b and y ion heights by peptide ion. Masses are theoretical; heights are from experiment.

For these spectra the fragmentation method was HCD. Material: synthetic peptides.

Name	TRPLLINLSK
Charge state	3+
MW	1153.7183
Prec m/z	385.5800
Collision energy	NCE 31
m/z, I, Annotation
147.113, 0.29, y1
178.108, 0.04, b3^2
231.140, 0.02, y4^2
234.145, 0.41, y2
234.650, 0.01, b4^2
258.156, 0.10, b2
287.682, 0.03, y5^2
291.192, 0.07, b5^2
344.224, 0.01, y6^2
347.229, 0.18, y3
347.734, 0.01, b6^2
461.272, 0.67, y4
468.293, 0.86, b4
527.343, 0.01, y9^2
574.356, 0.49, y5
581.377, 1.00, b5
687.440, 0.02, y6
694.461, 0.06, b6
800.524, 0.02, y7
808.504, 0.03, b7

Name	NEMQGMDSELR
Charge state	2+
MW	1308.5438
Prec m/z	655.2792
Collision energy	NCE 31
m/z, I, Annotation
175.119, 0.34, y1
244.093, 1.00, b2
288.203, 0.19, y2
310.156, 0.01, y5^2
375.133, 0.32, b3
417.246, 0.04, y3
468.216, 0.04, y8^2
504.278, 0.22, y4
533.736, 0.05, y9^2
598.258, 0.02, y10^2
619.305, 0.20, y5
691.254, 0.01, b6
750.345, 0.08, y6
807.367, 0.92, y7
935.425, 0.54, y8
1066.466, 0.54, y9
1135.439, 0.01, b10
1195.508, 0.04, y10

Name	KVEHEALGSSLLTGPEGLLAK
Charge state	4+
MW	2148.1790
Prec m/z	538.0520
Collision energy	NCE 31
m/z, I, Annotation
147.113, 0.91, y1
218.150, 0.17, y2
331.234, 0.33, y3
347.680, 0.10, b6^2
357.213, 0.16, b3
364.221, 1.00, y7^2
392.732, 0.23, y8^2
404.222, 0.35, b7^2
422.235, 0.16, b12^3
432.732, 0.06, b8^2
444.318, 0.02, y4
455.917, 0.12, b13^3
476.248, 0.36, b9^2
494.272, 0.28, b4
499.798, 0.02, y10^2
501.340, 0.42, y5
519.764, 0.37, b10^2
576.306, 0.39, b11^2
598.332, 0.16, y18^3
630.382, 0.40, y6
632.848, 0.28, b12^2
643.372, 0.09, y13^2
668.365, 0.02, b20^3
674.369, 0.04, y20^3
694.352, 0.21, b6
727.435, 0.64, y7
728.424, 0.18, y15^2
784.456, 0.76, y8
807.436, 0.19, b7
885.504, 0.51, y9
896.994, 0.01, y18^2
951.489, 0.04, b9
1038.521, 0.11, b10
1151.605, 0.06, b11

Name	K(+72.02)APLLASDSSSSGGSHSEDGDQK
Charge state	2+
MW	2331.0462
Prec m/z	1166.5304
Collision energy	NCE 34
m/z, I, Annotation
272.160, 0.78, b2
369.213, 0.51, b3
447.220, 0.34, y4
482.297, 0.86, b4
595.381, 0.39, b5
778.321, 1.00, y7
1030.954, 0.84, y21^2
1116.455, 0.59, y11
1464.583, 0.69, y15
1666.642, 0.74, y17
1737.679, 0.98, y18

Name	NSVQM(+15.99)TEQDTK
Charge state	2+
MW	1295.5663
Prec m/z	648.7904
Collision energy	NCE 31
m/z, I, Annotation
147.113, 0.58, y1
202.082, 1.00, b2
248.160, 0.72, y2
301.151, 0.68, b3
363.187, 0.22, y3
429.209, 0.07, b4
434.689, 0.04, y7^2
491.246, 0.54, y4
498.719, 0.17, y8^2
576.245, 0.19, b5
591.769, 0.01, y10^2
620.289, 0.29, y5
677.292, 0.06, b6
721.336, 0.51, y6
868.372, 0.98, y7
996.430, 0.91, y8
1049.420, 0.05, b9
1095.499, 0.44, y9
1182.531, 0.12, y10

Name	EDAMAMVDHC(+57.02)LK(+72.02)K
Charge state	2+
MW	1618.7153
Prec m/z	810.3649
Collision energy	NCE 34
m/z, I, Annotation
147.113, 0.28, y1
245.077, 0.52, b2
316.114, 1.00, b3
347.229, 0.27, y2
447.154, 0.16, b4
460.313, 0.11, y3
518.192, 0.19, b5

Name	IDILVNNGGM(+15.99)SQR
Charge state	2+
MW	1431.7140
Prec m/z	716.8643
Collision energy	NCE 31
m/z, I, Annotation
175.119, 0.24, y1
229.118, 0.52, b2
303.178, 0.04, y2
342.202, 1.00, b3
390.210, 0.11, y3
440.191, 0.06, y8^2
455.286, 0.28, b4
489.725, 0.04, y9^2
537.245, 0.02, y4
554.355, 0.04, b5
594.266, 0.11, y5
602.809, 0.02, y11^2
651.288, 0.26, y6
660.322, 0.01, y12^2
668.398, 0.01, b6
765.331, 0.23, y7
782.441, 0.01, b7
879.374, 0.79, y8
978.442, 0.58, y9
1091.526, 0.21, y10
1204.610, 0.03, y11
1258.610, 0.01, b12
1319.637, 0.01, y12

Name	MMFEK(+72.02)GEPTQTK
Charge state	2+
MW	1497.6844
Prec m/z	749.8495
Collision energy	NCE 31
m/z, I, Annotation
147.113, 0.33, y1
248.160, 0.15, y2
263.088, 0.69, b2
376.219, 0.06, y3
410.157, 0.25, b3
463.193, 0.09, b7^2
480.753, 0.16, y8^2
539.199, 0.13, b4
562.244, 0.02, b9^2
574.320, 1.00, y5
618.809, 0.08, y10^2
676.797, 0.05, b11^2
703.362, 0.12, y6
760.384, 0.78, y7
796.337, 0.01, b6
925.379, 0.02, b7
960.500, 0.49, y8
1089.542, 0.30, y9
1123.480, 0.01, b9
1236.611, 0.27, y10
1251.538, 0.02, b10
1352.586, 0.01, b11

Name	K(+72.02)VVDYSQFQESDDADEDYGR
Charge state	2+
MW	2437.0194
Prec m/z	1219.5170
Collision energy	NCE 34
m/z, I, Annotation
175.119, 0.15, y1
232.140, 0.21, y2
300.192, 0.82, b2
395.204, 1.00, y3
399.260, 0.33, b3
510.231, 0.22, y4
514.287, 0.34, b4
639.273, 0.45, y5
754.300, 0.21, y6
825.337, 0.50, y7
940.364, 0.40, y8
1055.391, 0.16, y9
1142.423, 0.55, y10
1271.466, 0.36, y11
1399.524, 0.19, y12
1546.593, 0.51, y13
1674.651, 0.14, y14
1761.683, 0.26, y15
1924.747, 0.07, y16

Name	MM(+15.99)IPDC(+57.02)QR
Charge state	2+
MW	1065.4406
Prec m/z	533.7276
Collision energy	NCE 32
m/z, I, Annotation
175.119, 0.40, y1
279.083, 1.00, b2
303.178, 0.04, y2
392.167, 0.16, b3
394.690, 0.02, y6^2

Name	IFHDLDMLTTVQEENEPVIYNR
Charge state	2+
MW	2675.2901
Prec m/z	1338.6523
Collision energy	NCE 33
m/z, I, Annotation
175.119, 0.51, y1
289.162, 0.12, y2
398.219, 0.65, b3
452.225, 0.45, y3
513.246, 0.83, b4
565.309, 0.30, y4
626.330, 0.18, b5
741.357, 1.00, b6
761.430, 0.96, y6
872.397, 0.50, b7
890.473, 0.14, y7
985.481, 0.38, b8
1133.559, 0.22, y9
1262.601, 0.24, y10
1390.660, 0.33, y11
1489.728, 0.23, y12
1590.776, 0.26, y13
1691.823, 0.37, y14